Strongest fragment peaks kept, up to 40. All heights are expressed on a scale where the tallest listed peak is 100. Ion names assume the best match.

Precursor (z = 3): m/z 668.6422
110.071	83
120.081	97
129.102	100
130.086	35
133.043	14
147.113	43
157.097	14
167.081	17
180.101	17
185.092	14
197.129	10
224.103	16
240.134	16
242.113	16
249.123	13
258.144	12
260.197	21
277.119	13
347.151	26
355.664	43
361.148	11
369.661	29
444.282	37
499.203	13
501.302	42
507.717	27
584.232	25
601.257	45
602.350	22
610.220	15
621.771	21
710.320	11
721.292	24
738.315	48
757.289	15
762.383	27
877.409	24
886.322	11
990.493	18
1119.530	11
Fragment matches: 147.113: y1 +K | 260.197: y2 +I | 444.282: y4 +PS | 501.302: y5 +G | 602.350: y6 +T | 762.383: y7 +C[+57.0215] | 877.409: y8 +D | 990.493: y9 +L | 1119.530: y10 +E | 258.144: b2 +KE | 601.257: b5 +NND | 738.315: b6 +H | 369.661: b6++ | 507.717: b8++ +FE | 621.771: b10++ +LD | 129.102: y1-H2O | 130.086: y1-NH3 | 240.134: b2-H2O | 584.232: b5-NH3 | 721.292: b6-NH3 | 361.148: b6-NH3++ | 499.203: b8-NH3++ | 710.320: a6 | 157.097: int. PS-CO | 167.081: int. PS-H2O | 185.092: int. PS | 224.103: int. GPS-H2O | 242.113: int. GPS | 249.123: int. FE-CO | 277.119: int. FE | 110.071: imm(H) | 120.081: imm(F) | 133.043: imm(C(cam))
Candidate peptides:
1. KENNDHFELDC[+57.0215]TGPSIK	confident, 99%
Mods: carbamidomethylation on C11
Elemental formula: C84H130N24O31S
Explained intensity: 88%
Bond coverage: 12 of 16
Observed mass: 2002.905 Da
Residues the ladder does not order: K1-E2, N3-D5, P14-S15

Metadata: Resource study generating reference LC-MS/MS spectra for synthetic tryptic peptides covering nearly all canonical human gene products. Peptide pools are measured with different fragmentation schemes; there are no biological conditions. MS/MS fragmentation: HCD. The sample consists of synthetic peptides.